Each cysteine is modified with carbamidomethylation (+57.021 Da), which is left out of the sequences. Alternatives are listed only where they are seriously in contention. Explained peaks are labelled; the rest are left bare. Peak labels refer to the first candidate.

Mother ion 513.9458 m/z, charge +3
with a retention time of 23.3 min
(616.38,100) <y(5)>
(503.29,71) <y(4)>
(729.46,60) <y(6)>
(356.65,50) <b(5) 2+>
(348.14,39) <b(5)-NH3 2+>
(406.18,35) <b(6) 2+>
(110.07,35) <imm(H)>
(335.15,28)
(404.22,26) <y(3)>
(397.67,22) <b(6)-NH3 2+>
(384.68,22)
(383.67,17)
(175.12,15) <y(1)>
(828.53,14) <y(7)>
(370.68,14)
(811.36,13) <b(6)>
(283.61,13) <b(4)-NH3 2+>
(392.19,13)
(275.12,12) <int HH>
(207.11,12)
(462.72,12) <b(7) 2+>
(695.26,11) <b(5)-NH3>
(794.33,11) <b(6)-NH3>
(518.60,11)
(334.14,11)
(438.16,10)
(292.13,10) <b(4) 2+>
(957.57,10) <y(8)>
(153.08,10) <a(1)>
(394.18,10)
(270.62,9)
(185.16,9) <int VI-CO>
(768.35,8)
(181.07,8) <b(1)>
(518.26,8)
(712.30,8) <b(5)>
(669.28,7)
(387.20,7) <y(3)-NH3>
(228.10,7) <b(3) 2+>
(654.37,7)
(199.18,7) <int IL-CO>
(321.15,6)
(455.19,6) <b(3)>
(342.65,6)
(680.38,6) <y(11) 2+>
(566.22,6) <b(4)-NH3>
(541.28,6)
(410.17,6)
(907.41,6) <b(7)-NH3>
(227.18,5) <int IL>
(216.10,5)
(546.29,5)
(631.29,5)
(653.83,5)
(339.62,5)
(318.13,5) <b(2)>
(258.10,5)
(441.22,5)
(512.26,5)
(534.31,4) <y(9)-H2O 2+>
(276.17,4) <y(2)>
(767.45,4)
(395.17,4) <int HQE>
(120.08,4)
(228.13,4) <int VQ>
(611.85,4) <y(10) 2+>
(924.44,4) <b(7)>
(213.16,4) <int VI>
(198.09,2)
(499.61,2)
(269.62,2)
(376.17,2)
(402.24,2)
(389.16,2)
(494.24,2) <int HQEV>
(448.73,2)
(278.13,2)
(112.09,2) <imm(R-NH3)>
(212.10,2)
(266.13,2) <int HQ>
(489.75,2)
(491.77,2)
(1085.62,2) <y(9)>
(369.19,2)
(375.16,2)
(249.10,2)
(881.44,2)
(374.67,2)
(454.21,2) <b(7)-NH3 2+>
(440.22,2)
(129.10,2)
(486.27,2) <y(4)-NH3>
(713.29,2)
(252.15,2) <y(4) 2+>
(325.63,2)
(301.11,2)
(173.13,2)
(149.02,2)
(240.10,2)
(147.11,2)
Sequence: (+43.01)-HHHQEVILVQTR
Confidence: 0.99
Calculated mass: 1538.8066 Da | Precursor error: +5.8 ppm | Taxon: Homo sapiens | Measured neutral mass: 1538.816 Da

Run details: This sample is of Homo sapiens origin. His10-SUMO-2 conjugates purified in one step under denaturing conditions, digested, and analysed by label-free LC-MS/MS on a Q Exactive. Fragmented using HCD.